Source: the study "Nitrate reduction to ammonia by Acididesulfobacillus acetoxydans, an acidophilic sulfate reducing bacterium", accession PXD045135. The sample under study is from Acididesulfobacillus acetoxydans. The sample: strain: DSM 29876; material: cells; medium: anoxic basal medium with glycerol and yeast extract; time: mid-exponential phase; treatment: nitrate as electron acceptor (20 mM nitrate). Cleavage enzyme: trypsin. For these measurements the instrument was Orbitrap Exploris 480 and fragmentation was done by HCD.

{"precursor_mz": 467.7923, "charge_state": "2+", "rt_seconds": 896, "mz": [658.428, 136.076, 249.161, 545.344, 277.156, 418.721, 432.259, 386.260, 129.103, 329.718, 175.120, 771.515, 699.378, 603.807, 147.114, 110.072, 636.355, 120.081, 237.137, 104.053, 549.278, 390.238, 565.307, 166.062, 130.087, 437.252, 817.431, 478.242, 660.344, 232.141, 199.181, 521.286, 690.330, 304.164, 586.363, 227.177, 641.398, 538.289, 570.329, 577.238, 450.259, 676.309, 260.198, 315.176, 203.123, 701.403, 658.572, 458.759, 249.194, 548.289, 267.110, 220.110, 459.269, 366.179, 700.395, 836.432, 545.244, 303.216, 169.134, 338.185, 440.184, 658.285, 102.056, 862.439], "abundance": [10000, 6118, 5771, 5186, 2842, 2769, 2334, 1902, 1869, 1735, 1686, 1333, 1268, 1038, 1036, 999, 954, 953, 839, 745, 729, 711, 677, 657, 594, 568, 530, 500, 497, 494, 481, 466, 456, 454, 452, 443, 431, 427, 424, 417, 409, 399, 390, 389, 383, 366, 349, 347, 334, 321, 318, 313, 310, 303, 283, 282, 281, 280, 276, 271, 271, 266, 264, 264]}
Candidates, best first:
1) YLLLKER, 99%
Theoretical neutral mass: 933.5648 Da; Precursor error: +5.7 ppm; Share of listed intensity explained: 60%; Backbone bonds with an ion: 6 of 6; Protein: Aminotransferase class I and II (DEACI_2848, A0A8S0Y3K8); Organism: Acididesulfobacillus acetoxydans; Measured neutral mass: 933.570 Da
Assignments: 658.428 [y5] | 136.076 [imm. Y] | 249.161 [a2] | 545.344 [y4] | 277.156 [b2] | 432.259 [y3] | 386.260 [y6++] | 329.718 [y5++] | 175.120 [y1] | 771.515 [y6] | 390.238 [b3] | 199.181 [internal-LL-CO] | 304.164 [y2] | 227.177 [internal-LL] | 641.398 [y5-NH3] | 102.056 [imm. E]
Probably mixed in: VHEYFLK, 2+, precursor 468.26. Ions: 147.114 [y1] | 237.137 [b2] | 260.198 [y2] | 366.179 [b3] | 570.329 [y4] | 676.309 [b5] | 699.378 [y5] | 836.432 [y6]